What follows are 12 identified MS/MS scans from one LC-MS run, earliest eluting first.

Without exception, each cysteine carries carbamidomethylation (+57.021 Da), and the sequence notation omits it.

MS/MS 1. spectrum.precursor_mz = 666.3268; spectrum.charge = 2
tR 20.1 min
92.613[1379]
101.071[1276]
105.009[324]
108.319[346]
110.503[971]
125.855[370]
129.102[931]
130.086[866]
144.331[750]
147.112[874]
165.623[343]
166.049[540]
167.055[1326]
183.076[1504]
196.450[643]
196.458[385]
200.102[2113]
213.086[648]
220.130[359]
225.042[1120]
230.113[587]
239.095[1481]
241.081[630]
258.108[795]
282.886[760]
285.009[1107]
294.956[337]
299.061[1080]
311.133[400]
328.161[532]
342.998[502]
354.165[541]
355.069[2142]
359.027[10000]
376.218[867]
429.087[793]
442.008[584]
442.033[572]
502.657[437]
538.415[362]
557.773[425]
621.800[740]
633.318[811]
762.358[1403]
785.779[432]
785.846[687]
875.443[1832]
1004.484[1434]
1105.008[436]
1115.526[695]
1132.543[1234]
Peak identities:
| m/z | ion |
|---|---|
| 147.112 | y1+ +K |
| 376.218 | y3+ +TQ |
| 633.318 | y5+ +EQ |
| 762.358 | y6+ +E |
| 875.443 | y7+ +L |
| 1004.484 | y8+ +E |
| 1132.543 | y9+ +Q |
| 200.102 | b2+ +AQ |
| 328.161 | b3+ +Q |
| 129.102 | y1-H2O+ |
| 130.086 | y1-NH3+ |
| 1115.526 | y9-NH3+ |
| 557.773 | y9-H2O++ |
| 621.800 | y10-H2O++ |
| 183.076 | b2-NH3+ |
| 311.133 | b3-NH3+ |
| 101.071 | imm(Q) |
Peptide candidates:
1. AQQELEEQTQK (confidence 0.99)

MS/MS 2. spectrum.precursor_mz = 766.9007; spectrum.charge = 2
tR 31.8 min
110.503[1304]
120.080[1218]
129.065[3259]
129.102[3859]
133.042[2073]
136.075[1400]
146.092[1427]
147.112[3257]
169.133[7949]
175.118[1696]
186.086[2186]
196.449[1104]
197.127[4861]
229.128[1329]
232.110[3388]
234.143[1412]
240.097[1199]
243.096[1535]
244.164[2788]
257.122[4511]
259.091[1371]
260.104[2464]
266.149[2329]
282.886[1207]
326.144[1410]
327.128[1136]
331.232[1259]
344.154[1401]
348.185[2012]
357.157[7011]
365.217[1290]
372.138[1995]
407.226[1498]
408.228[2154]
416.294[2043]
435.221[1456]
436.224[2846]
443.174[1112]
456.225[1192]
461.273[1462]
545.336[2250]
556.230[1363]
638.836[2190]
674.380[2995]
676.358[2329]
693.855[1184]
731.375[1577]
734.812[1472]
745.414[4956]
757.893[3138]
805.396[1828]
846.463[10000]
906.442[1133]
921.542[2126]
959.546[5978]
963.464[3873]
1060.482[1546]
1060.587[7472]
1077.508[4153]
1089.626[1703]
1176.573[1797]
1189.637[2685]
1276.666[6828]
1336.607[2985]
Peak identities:
| m/z | ion |
|---|---|
| 147.112 | y1+ +K |
| 416.294 | y3+ +LR |
| 545.336 | y4+ +E |
| 674.380 | y5+ +E |
| 745.414 | y6+ +A |
| 846.463 | y7+ +T |
| 959.546 | y8+ +L |
| 1060.587 | y9+ +T |
| 1189.637 | y10+ +E |
| 1276.666 | y11+ +S |
| 638.836 | y11++ |
| 731.375 | y13++ +GQ |
| 129.065 | b2+ +AG |
| 257.122 | b3+ +Q |
| 344.154 | b4+ +S |
| 129.102 | y1-H2O+ |
| 240.097 | b3-NH3+ |
| 326.144 | b4-H2O+ |
| 327.128 | b4-NH3+ |
| 556.230 | b6-H2O+ |
| 229.128 | a3+ |
| 757.893 | precursor-H2O++ |
| 186.086 | internal GQ |
| 259.091 | internal EE |
Peptide candidates:
1. AGQSETLTAEELRK (confidence 0.99)

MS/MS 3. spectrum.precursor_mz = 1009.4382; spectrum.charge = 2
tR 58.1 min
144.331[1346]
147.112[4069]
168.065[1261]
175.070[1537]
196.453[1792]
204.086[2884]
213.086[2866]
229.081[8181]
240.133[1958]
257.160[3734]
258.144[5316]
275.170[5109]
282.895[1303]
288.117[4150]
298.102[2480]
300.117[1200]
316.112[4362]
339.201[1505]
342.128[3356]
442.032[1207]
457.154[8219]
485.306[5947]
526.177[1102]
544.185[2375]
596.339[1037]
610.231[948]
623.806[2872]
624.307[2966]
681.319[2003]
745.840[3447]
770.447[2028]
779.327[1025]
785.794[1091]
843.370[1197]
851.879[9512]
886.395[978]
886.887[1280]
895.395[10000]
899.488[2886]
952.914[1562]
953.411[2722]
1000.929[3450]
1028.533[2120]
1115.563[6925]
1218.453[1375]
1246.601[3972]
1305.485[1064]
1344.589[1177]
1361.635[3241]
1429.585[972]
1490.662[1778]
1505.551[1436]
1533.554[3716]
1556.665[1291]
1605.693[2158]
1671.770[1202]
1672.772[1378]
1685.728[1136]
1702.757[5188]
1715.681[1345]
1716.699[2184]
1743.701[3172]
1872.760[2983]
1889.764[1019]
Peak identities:
| m/z | ion |
|---|---|
| 147.112 | y1+ +K |
| 275.170 | y2+ +Q |
| 485.306 | y4+ +PL |
| 770.447 | y6+ +RE |
| 899.488 | y7+ +E |
| 1028.533 | y8+ +E |
| 1115.563 | y9+ +S |
| 1246.601 | y10+ +M |
| 623.806 | y10++ |
| 1361.635 | y11+ +D |
| 681.319 | y11++ |
| 1490.662 | y12+ +E |
| 745.840 | y12++ |
| 1605.693 | y13+ +D |
| 1702.757 | y14+ +P |
| 851.879 | y14++ |
| 895.395 | y15++ +S |
| 952.914 | y16++ +D |
| 229.081 | b2+ +[Acetyl]-AD |
| 316.112 | b3+ +S |
| 1533.554 | b13+ |
| 1743.701 | b15+ +PL |
| 257.160 | y2-H2O+ |
| 258.144 | y2-NH3+ |
| 596.339 | y5-H2O+ |
| 1685.728 | y14-NH3+ |
| 843.370 | y14-NH3++ |
| 886.395 | y15-H2O++ |
| 886.887 | y15-NH3++ |
| 298.102 | b3-H2O+ |
| 288.117 | a3+ |
| 213.086 | internal PD |
| 300.117 | internal DSP |
| 339.201 | internal PLQ |
| 342.128 | internal PDE |
| 457.154 | internal PDED |
| 624.307 | y10++ iso1 |
| 953.411 | y16++ iso1 |
Peptide candidates:
1. [Acetyl]-ADSPDEDMSEEREPLQK (confidence 0.99)

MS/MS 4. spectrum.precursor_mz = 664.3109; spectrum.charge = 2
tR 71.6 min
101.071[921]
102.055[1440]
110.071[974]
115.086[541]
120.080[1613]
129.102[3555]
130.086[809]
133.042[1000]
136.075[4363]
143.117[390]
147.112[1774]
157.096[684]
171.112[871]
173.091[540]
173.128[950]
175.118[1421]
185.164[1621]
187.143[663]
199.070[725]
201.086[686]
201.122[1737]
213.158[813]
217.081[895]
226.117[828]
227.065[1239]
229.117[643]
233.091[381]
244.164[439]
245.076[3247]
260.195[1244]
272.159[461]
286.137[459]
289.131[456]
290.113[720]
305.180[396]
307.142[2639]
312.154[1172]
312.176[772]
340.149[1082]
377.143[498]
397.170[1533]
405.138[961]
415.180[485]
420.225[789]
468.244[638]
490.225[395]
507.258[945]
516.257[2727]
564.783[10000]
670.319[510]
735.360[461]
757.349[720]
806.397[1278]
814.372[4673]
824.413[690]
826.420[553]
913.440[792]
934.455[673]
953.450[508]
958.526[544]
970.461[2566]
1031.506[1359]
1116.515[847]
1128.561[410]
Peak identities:
| m/z | ion |
|---|---|
| 147.112 | y1+ +K |
| 307.142 | y2+ +C |
| 420.225 | y3+ +I |
| 507.258 | y4+ +S |
| 670.319 | y5+ +Y |
| 757.349 | y6+ +S |
| 814.372 | y7+ +G |
| 913.440 | y8+ +V |
| 970.461 | y9+ +G |
| 245.076 | b2+ +ED |
| 415.180 | b4+ +IG |
| 129.102 | y1-H2O+ |
| 130.086 | y1-NH3+ |
| 289.131 | y2-H2O+ |
| 290.113 | y2-NH3+ |
| 490.225 | y4-NH3+ |
| 227.065 | b2-H2O+ |
| 340.149 | b3-H2O+ |
| 397.170 | b4-H2O+ |
| 102.055 | a1+ |
| 217.081 | a2+ |
| 286.137 | internal DIG |
| 133.042 | imm(C(cam)) |
| 136.075 | imm(Y) |
Peptide candidates:
1. EDIGVGSYSICK (confidence 0.99)

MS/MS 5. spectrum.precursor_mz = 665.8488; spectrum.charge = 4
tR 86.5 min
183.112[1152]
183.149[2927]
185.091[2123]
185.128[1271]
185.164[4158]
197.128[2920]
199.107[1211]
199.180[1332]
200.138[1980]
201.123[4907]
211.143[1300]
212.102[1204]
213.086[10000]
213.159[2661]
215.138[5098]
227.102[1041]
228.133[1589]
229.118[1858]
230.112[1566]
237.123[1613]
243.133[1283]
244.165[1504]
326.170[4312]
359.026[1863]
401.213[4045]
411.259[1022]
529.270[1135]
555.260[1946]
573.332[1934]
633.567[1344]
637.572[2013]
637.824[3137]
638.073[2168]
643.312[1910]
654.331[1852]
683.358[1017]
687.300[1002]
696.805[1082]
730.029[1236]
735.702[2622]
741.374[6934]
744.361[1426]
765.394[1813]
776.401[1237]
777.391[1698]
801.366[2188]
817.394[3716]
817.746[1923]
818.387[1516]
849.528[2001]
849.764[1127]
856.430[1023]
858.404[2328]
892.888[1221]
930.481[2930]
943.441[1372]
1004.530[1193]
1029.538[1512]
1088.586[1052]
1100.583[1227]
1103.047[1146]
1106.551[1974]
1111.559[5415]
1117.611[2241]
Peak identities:
| m/z | ion |
|---|---|
| 401.213 | y3+ +PER |
| 529.270 | y4+ +Q |
| 643.312 | y5+ +N |
| 744.361 | y6+ +T |
| 858.404 | y7+ +N |
| 687.300 | y12++ |
| 1111.559 | y20++ |
| 741.374 | y20+++ |
| 849.764 | y23+++ +PDI |
| 637.572 | y23++++ |
| 211.143 | b2+ +LP |
| 326.170 | b3+ +D |
| 1103.047 | y20-NH3++ |
| 183.149 | a2+ |
| 637.824 | y23++++ iso1 |
| 638.073 | y23++++ iso2 |
Peptide candidates:
1. LPDIPGVTRPLKPESSDNTNQPER (confidence 0.90)

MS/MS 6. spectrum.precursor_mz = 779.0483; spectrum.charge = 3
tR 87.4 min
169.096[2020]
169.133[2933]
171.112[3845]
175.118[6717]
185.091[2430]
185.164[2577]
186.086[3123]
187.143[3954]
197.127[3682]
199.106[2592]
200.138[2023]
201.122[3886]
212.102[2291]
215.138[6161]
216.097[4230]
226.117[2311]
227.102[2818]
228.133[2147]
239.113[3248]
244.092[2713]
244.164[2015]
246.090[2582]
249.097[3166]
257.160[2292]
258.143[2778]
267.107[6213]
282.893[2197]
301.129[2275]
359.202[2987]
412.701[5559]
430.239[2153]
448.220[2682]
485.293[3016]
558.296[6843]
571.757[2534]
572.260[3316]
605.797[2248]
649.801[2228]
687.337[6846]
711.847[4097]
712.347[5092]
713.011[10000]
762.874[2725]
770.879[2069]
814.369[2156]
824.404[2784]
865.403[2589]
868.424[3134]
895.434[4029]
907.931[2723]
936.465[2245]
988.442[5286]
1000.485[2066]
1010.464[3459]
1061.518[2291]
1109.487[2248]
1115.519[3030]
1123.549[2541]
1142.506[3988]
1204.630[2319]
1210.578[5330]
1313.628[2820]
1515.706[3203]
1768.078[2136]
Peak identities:
| m/z | ion |
|---|---|
| 175.118 | y1+ +R |
| 359.202 | y3+ +PS |
| 430.239 | y4+ +A |
| 558.296 | y6+ +GA |
| 687.337 | y7+ +E |
| 824.404 | y8+ +H |
| 412.701 | y8++ |
| 895.434 | y9+ +A |
| 448.220 | y9++ |
| 1010.464 | y10+ +D |
| 1123.549 | y11+ +L |
| 1210.578 | y12+ +S |
| 605.797 | y12++ |
| 1000.485 | y19++ |
| 713.011 | y20+++ +H |
| 199.106 | b2+ +TP |
| 865.403 | b8+ |
| 711.847 | b13-H2O++ |
| 171.112 | a2+ |
| 712.347 | b13-H2O++ iso1 |
Peptide candidates:
1. TPHEGTIEFISLDAHEGAAPSR (confidence 0.99)

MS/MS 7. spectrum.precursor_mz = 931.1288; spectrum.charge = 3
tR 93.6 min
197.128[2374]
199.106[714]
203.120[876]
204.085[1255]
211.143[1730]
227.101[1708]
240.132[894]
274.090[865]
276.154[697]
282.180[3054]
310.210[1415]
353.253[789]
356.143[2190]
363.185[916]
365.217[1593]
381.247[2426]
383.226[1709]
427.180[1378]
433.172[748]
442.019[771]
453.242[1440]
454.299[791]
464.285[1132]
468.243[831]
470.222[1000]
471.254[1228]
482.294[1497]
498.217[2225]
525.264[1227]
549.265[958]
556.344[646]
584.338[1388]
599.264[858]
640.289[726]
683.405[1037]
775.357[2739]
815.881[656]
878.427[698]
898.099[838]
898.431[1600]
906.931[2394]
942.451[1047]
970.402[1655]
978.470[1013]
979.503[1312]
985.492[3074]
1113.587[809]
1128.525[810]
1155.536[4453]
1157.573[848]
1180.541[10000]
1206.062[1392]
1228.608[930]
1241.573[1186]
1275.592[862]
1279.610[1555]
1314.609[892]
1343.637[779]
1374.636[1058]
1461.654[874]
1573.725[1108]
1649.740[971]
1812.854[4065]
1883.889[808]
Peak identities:
| m/z | ion |
|---|---|
| 276.154 | y2+ +EK |
| 363.185 | y3+ +S |
| 549.265 | y4+ +W |
| 775.357 | y6+ +PE |
| 985.492 | y8+ +PL |
| 1113.587 | y9+ +K |
| 1228.608 | y10+ +D |
| 1343.637 | y11+ +D |
| 1573.725 | y13+ +TE |
| 1812.854 | y16+ +PAA |
| 906.931 | y16++ |
| 1883.889 | y17+ +A |
| 942.451 | y17++ |
| 1155.536 | y21++ |
| 1206.062 | y22++ +T |
| 1241.573 | y23++ +A |
| 898.099 | y25+++ +PI |
| 197.128 | b2+ +VP |
| 310.210 | b3+ +I |
| 381.247 | b4+ +A |
| 482.294 | b5+ +T |
| 979.503 | b10+ |
| 464.285 | b5-H2O+ |
| 1314.609 | b25-NH3++ |
| 353.253 | a4+ |
| 454.299 | a5+ |
| 199.106 | internal TP |
| 211.143 | internal PI |
| 227.101 | internal PE |
| 240.132 | internal AAP |
| 282.180 | internal PIA |
| 356.143 | internal PEE |
| 383.226 | internal PIAT |
| 427.180 | internal PEEA |
| 470.222 | internal PAATE |
| 498.217 | internal PEEAA |
| 898.431 | y25+++ iso1 |
Peptide candidates:
1. VPIATPEEAAPAATEDDKPLPEWSEK (confidence 0.99)

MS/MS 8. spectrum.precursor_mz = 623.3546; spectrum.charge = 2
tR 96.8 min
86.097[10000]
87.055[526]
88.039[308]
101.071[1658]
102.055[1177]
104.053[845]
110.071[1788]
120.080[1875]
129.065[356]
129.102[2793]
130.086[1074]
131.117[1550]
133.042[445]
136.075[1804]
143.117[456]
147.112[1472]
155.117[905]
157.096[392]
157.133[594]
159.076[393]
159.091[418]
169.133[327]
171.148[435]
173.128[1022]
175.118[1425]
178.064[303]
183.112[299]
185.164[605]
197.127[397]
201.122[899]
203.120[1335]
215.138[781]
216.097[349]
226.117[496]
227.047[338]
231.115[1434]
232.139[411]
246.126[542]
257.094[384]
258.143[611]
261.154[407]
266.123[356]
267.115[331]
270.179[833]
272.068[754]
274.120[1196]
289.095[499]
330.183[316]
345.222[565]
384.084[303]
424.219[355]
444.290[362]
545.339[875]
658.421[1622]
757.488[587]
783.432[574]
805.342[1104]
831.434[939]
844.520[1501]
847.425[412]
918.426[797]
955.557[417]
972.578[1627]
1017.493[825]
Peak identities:
| m/z | ion |
|---|---|
| 175.118 | y1+ +R |
| 232.139 | y2+ +G |
| 345.222 | y3+ +L |
| 444.290 | y4+ +V |
| 545.339 | y5+ +T |
| 658.421 | y6+ +L |
| 757.488 | y7+ +V |
| 844.520 | y8+ +S |
| 972.578 | y9+ +Q |
| 274.120 | b2+ +LC |
| 955.557 | y9-NH3+ |
| 246.126 | a2+ |
| 270.179 | internal VLG |
| 86.097 | imm(L/I) |
| 101.071 | imm(Q) |
| 133.042 | imm(C(cam)) |
Peptide candidates:
1. LCQSVLTVLGR (confidence 0.99)

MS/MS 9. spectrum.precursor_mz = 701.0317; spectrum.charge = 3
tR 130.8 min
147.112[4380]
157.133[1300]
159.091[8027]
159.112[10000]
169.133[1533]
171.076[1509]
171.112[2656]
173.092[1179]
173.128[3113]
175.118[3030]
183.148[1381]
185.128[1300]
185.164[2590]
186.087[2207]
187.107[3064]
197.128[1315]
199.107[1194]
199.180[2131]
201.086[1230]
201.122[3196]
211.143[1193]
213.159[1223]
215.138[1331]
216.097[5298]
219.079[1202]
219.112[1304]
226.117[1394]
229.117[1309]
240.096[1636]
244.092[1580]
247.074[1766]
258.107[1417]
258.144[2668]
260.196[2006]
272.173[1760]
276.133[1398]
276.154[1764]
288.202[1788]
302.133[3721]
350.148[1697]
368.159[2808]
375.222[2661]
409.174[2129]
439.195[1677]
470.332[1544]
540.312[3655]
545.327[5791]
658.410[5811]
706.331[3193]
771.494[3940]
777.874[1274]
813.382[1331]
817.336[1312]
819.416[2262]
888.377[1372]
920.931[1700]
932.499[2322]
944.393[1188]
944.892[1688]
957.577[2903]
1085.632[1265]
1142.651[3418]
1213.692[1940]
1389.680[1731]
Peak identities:
| m/z | ion |
|---|---|
| 147.112 | y1+ +K |
| 276.154 | y2+ +E |
| 375.222 | y3+ +V |
| 545.327 | y5+ +GI |
| 658.410 | y6+ +I |
| 771.494 | y7+ +I |
| 957.577 | y8+ +W |
| 1085.632 | y10+ +GA |
| 1142.651 | y11+ +G |
| 1213.692 | y12+ +A |
| 216.097 | b2+ +SQ |
| 817.336 | b10+ |
| 888.377 | b11+ +A |
| 258.144 | y2-H2O+ |
| 186.087 | internal GAG |
| 159.091 | imm(W) |
Peptide candidates:
1. SQSSGAGGQGAAGGAWIIGIVEK (confidence 0.90)
Likely interfering peptide: VADDEALNEDVLLSMGFHK [z=3] - b2+ 171.112, y6+ 706.331, y7+ 819.416, y8+ 932.499, y12+ 1389.680

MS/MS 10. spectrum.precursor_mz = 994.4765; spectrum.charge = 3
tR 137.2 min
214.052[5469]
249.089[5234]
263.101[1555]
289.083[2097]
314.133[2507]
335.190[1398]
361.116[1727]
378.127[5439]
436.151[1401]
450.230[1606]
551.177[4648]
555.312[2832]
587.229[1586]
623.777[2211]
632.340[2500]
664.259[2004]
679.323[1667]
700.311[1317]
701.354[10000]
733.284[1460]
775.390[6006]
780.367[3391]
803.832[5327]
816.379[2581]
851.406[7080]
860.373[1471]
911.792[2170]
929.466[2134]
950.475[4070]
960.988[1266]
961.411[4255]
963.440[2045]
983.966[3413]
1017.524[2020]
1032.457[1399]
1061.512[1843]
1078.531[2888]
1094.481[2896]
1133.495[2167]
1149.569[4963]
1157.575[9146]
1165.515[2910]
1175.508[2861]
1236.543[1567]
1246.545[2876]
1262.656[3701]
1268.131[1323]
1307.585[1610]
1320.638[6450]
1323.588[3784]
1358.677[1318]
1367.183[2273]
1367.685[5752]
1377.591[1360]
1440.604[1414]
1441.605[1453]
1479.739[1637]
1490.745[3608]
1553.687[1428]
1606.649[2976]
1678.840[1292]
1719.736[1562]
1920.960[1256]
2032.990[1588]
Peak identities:
| m/z | ion |
|---|---|
| 335.190 | y3+ +TSK |
| 679.323 | y6+ +NTE |
| 780.367 | y7+ +T |
| 851.406 | y8+ +A |
| 950.475 | y9+ +V |
| 1078.531 | y10+ +Q |
| 1149.569 | y11+ +A |
| 1262.656 | y12+ +L |
| 1175.508 | b11+ |
| 1246.545 | b12+ +A |
| 623.777 | b12++ |
| 1377.591 | b13+ +M |
| 1606.649 | b15+ +ND |
| 803.832 | b15++ |
| 1719.736 | b16+ +I |
| 860.373 | b16++ |
| 1061.512 | y10-NH3+ |
| 361.116 | internal MND |
Peptide candidates:
1. ILGRSDDDSSEAMNDILAQVATNTETSK (confidence 0.90)

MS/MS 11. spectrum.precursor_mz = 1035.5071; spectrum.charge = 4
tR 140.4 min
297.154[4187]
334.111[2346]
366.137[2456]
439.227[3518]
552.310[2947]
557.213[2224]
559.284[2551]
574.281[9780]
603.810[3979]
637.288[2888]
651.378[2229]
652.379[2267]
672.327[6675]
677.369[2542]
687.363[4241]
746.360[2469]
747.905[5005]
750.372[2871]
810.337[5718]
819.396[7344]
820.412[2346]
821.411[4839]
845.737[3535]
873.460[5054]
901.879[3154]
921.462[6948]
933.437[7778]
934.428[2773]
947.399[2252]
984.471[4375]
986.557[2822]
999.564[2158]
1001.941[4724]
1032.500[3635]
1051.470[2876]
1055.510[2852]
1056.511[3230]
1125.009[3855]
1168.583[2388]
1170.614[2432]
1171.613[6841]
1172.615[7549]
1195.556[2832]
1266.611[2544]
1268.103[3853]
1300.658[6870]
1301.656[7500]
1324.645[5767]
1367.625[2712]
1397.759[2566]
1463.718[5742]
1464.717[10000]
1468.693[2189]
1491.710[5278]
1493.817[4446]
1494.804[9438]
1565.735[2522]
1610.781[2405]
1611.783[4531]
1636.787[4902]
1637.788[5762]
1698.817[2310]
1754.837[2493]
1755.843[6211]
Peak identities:
| m/z | ion |
|---|---|
| 672.327 | y6+ |
| 819.396 | y7+ +F |
| 933.437 | y8+ +N |
| 1032.500 | y9+ +V |
| 1195.556 | y10+ +Y |
| 1266.611 | y11+ +A |
| 1491.710 | y13+ +PQ |
| 746.360 | y13++ |
| 1698.817 | y30++ |
| 1268.103 | b22++ |
| 845.737 | b22+++ |
| 1324.645 | b23++ +L |
| 1463.718 | b26-H2O++ |
| 297.154 | internal PQA |
| 559.284 | internal PQAYV |
Peptide candidates:
1. EIEEEIQSHHPLIDSLHEQAQALPQAYVNFPEVDGR (confidence 0.90)

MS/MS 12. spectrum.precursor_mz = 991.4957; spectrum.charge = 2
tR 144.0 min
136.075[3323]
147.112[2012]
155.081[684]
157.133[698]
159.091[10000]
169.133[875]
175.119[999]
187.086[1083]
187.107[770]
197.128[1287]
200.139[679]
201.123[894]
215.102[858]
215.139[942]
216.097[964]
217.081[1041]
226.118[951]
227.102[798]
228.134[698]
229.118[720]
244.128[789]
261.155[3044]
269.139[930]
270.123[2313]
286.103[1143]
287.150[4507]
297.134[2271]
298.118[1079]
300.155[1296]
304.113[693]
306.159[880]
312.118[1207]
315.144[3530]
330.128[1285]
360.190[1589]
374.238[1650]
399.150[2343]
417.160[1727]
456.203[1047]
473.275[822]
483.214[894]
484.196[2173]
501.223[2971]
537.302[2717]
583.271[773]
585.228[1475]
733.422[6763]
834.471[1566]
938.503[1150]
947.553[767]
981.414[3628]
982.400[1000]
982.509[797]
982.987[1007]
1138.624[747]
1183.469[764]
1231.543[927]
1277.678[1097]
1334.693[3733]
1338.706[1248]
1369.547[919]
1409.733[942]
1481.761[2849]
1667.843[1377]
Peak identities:
| m/z | ion |
|---|---|
| 147.112 | y1+ +K |
| 261.155 | y2+ +N |
| 374.238 | y3+ +I |
| 537.302 | y4+ +Y |
| 733.422 | y6+ +PV |
| 834.471 | y7+ +T |
| 947.553 | y8+ +L |
| 1277.678 | y12+ |
| 1334.693 | y13+ +G |
| 1481.761 | y14+ +F |
| 1667.843 | y15+ +W |
| 315.144 | b2+ +QW |
| 501.223 | b3+ +W |
| 244.128 | y2-NH3+ |
| 297.134 | b2-H2O+ |
| 298.118 | b2-NH3+ |
| 483.214 | b3-H2O+ |
| 484.196 | b3-NH3+ |
| 1231.543 | b11-H2O+ |
| 287.150 | a2+ |
| 982.987 | precursor-NH3++ |
| 169.133 | internal PV-CO |
| 197.128 | internal PV |
| 200.139 | internal IN-CO |
| 201.123 | internal DL-CO |
| 215.139 | internal LT |
| 216.097 | internal GGT |
| 217.081 | internal TD |
| 228.134 | internal IN |
| 229.118 | internal DL |
| 360.190 | internal PVY |
| 473.275 | internal PVYI |
| 136.075 | imm(Y) |
| 159.091 | imm(W) |
Peptide candidates:
1. QWWFGGGTDLTPVYINK (confidence 0.99)

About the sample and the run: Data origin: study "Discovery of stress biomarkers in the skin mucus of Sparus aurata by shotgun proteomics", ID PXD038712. The biological source of the sample is Sparus aurata. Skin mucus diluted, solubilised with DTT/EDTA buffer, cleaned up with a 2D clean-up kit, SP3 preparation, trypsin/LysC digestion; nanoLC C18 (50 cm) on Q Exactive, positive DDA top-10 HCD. Proteins were digested with trypsin. Acquisition was done on Q Exactive.